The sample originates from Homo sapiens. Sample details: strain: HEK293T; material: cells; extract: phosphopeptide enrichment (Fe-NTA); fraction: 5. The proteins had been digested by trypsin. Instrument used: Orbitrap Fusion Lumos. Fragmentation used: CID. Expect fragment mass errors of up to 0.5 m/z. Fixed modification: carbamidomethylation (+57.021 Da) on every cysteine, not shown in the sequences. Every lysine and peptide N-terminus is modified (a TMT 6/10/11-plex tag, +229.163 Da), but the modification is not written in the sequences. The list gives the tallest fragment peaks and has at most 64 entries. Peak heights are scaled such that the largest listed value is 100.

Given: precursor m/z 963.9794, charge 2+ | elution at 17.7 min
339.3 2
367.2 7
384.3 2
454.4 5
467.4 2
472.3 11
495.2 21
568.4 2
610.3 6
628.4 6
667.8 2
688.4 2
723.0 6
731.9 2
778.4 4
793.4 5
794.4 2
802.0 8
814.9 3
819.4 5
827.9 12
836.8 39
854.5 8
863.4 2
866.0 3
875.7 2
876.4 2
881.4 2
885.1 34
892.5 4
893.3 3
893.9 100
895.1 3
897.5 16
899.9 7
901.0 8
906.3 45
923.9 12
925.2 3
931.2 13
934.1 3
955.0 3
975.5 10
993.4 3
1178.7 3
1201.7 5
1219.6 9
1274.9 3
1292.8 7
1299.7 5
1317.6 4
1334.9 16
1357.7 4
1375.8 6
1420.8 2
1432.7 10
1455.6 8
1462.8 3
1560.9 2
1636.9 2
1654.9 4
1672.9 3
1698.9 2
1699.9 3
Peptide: HQPWQSPERPLS(ph)R
Match confidence: 0.75
Lower-ranked matches: HQPWQS(ph)PERPLSR, 0.25
Localization is not certain.
From protein: Zinc phosphodiesterase ELAC protein 2 (ELAC2, Q9BQ52) | Location: 194-206 | Measured neutral mass: 1925.944 Da
Fragment assignments (first sequence): {"1432.7": "y11", "367.2": "b1", "495.2": "b2", "778.4": "b4", "993.4": "b6", "1219.6": "b8", "1375.8": "b9", "454.4": "y4-H3PO4", "610.3": "y5-H3PO4", "819.4": "y6-H2O", "1317.6": "y10-H2O", "1334.9": "y11-H3PO4", "667.8": "y11-H3PO4^2+", "1462.8": "y12-H3PO4", "731.9": "y12-H3PO4^2+", "975.5": "b6-H2O", "1201.7": "b8-H2O", "1357.7": "b9-H2O", "1455.6": "b10-NH3", "1654.9": "b12-H3PO4", "827.9": "b12-H3PO4^2+", "339.3": "a1", "467.4": "a2", "955.0": "parent-H2O^2+"}